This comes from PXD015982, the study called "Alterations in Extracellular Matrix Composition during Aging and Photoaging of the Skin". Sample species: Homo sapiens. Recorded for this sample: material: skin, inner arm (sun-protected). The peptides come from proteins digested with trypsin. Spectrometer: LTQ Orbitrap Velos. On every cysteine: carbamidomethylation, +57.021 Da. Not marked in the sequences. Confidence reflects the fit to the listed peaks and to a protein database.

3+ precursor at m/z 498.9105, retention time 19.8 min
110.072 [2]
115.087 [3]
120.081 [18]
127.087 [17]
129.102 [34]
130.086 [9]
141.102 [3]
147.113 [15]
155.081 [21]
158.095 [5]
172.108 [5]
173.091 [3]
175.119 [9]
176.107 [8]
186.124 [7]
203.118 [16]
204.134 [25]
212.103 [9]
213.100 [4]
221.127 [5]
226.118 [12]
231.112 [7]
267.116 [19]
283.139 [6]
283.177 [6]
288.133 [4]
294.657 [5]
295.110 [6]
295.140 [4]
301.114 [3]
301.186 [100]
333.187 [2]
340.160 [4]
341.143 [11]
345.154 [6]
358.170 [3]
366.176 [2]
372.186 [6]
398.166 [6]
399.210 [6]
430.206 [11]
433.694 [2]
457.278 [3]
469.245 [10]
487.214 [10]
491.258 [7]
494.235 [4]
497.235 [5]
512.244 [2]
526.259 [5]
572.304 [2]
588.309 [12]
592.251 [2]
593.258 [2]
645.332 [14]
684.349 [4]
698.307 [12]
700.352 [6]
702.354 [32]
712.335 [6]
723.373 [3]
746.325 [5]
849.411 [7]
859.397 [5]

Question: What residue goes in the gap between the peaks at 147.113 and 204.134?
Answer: The interval measures 57.021 and matches glycine (G), residue mass 57.021.

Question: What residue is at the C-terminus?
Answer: Lysine, written K.

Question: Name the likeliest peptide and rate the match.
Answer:
#1 GDKGEPGGPGADGVPGK, probability 99%

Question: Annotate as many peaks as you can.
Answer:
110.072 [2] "?"
115.087 [3] "?"
120.081 [18] "?"
127.087 [17] "?"
129.102 [34] "y(1)-H2O"
130.086 [9] "y(1)-NH3"
141.102 [3] "?"
147.113 [15] "y(1)"
155.081 [21] "?"
158.095 [5] "?"
172.108 [5] "?"
173.091 [3] "?"
175.119 [9] "?"
176.107 [8] "?"
186.124 [7] "y(2)-H2O"
203.118 [16] "?"
204.134 [25] "y(2)"
212.103 [9] "int(PGG)"
213.100 [4] "?"
221.127 [5] "?"
226.118 [12] "int(PGA)"
231.112 [7] "?"
267.116 [19] "?"
283.139 [6] "b(3)-H2O"
283.177 [6] "y(3)-H2O"
288.133 [4] "?"
294.657 [5] "?"
295.110 [6] "?"
295.140 [4] "?"
301.114 [3] "int(GADG)"
301.186 [100] "y(3)"
333.187 [2] "?"
340.160 [4] "b(4)-H2O"
341.143 [11] "b(4)-NH3"
345.154 [6] "?"
358.170 [3] "b(4)"
366.176 [2] "int(PGGPG)"
372.186 [6] "?"
398.166 [6] "int(PGADG)"
399.210 [6] "y(9)^2+"
430.206 [11] "?"
433.694 [2] "?"
457.278 [3] "y(5)"
469.245 [10] "?"
487.214 [10] "b(5)"
491.258 [7] "?"
494.235 [4] "?"
497.235 [5] "int(PGADGV)"
512.244 [2] "?"
526.259 [5] "?"
572.304 [2] "y(6)"
588.309 [12] "?"
592.251 [2] "?"
593.258 [2] "?"
645.332 [14] "?"
684.349 [4] "?"
698.307 [12] "b(8)"
700.352 [6] "?"
702.354 [32] "?"
712.335 [6] "?"
723.373 [3] "?"
746.325 [5] "?"
849.411 [7] "?"
859.397 [5] "?"

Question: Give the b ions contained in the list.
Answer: b4, b5 and b8.

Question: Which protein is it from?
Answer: Collagen alpha-1(III) chain (COL3A1, P02461), residues 741 to 757.

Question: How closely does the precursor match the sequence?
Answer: Calculated m/z 498.9110 implies an error of -0.9 ppm.